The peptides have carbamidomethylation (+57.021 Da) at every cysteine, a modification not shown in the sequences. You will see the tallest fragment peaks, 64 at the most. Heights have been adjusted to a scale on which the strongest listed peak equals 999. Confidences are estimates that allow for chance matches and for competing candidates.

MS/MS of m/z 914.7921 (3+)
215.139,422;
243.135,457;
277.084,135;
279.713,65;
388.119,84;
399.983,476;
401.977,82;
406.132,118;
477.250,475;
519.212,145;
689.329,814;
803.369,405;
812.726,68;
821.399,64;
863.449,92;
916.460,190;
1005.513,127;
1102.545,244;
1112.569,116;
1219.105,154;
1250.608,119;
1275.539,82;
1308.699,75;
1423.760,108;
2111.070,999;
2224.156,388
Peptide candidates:
1. IEEM[Oxidation]ITNGLRPEQLWINPDCGLK (prob. 90%)
Elemental formula: C119H192N32O38S2; Calculated monoisotopic mass: 2741.3517 Da; Explained intensity: 79%; Bond coverage: 10 of 22; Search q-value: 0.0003; Protein match: 5-methyltetrahydropteroyltriglutamate--homocysteine S-methyltransferase (BJF96_g7492, A0A2J8FR33); Residues: 719-741; Precursor neutral mass: 2741.354 Da
Assigned peaks:
215.139,422 = a2;
243.135,457 = b2;
277.084,135 = int. EM[Oxidation];
279.713,65 = ?;
388.119,84 = ?;
399.983,476 = ?;
401.977,82 = ?;
406.132,118 = ?;
477.250,475 = y4;
519.212,145 = b4;
689.329,814 = y6;
803.369,405 = y7;
812.726,68 = ?;
821.399,64 = ?;
863.449,92 = y14²⁺;
916.460,190 = y8;
1005.513,127 = y17²⁺;
1102.545,244 = y9;
1112.569,116 = y19²⁺;
1219.105,154 = ?;
1250.608,119 = y21²⁺;
1275.539,82 = ?;
1308.699,75 = ?;
1423.760,108 = ?;
2111.070,999 = y18;
2224.156,388 = y19

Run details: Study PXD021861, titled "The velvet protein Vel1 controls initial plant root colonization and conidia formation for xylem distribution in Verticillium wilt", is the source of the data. Sample organism: Verticillium dahliae JR2. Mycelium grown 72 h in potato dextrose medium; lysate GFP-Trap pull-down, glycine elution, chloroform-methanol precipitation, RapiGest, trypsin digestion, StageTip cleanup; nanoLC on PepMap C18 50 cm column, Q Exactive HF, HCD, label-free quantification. Sample details: strain: JR2; material: mycelium; medium: potato dextrose medium; time: 72 h growth; extract: GFP-Trap affinity pull-down. Digest: trypsin. The mass spectrometer was Q Exactive HF. Fragment m/z values are singly charged equivalents where a charge could be assigned, and as recorded otherwise.